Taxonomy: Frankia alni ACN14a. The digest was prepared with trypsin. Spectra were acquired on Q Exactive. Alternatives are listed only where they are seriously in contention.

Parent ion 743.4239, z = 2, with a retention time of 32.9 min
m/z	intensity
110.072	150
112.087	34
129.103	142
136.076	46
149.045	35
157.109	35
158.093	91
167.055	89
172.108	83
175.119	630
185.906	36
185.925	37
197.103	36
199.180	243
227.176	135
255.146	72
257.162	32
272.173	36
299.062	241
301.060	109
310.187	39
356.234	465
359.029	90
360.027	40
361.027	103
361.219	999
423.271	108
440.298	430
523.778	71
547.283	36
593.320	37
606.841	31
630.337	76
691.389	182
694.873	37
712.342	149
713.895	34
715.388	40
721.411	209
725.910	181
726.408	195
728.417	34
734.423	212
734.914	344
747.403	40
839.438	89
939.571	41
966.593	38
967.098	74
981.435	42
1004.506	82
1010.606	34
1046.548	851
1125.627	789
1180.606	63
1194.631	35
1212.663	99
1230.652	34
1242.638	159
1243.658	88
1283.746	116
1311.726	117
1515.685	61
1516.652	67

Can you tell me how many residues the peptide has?
It has 14 residues.

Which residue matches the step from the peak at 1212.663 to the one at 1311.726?
Subtraction gives 99.063, which matches the residue mass of valine (V) (99.068).

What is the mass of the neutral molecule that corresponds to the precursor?
1484.833 Da, i.e. (m/z − 1.00728) × 2.

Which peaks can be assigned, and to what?
175.119: y1+ +R
361.219: y3+ +SV
547.283: y5+ +AD
747.403: y7+ +SL
1046.548: y10+ +PTT
523.778: y10++
630.337: y12++ +GR
227.176: b2+ +LL
440.298: b4+ +GR
939.571: b9+
1010.606: b10+ +A
1125.627: b11+ +D
1212.663: b12+ +S
606.841: b12++
1311.726: b13+ +V
157.109: y1-H2O+
158.093: y1-NH3+
257.162: y2-NH3+
593.320: y11-NH3++
1242.638: y12-NH3+
423.271: b4-NH3+
199.180: a2+
734.423: parent-H2O++
734.914: parent-NH3++
112.087: R-NH3 immonium

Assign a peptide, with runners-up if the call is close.
LLGRPTTSLADSVR
Assignment confidence: 99%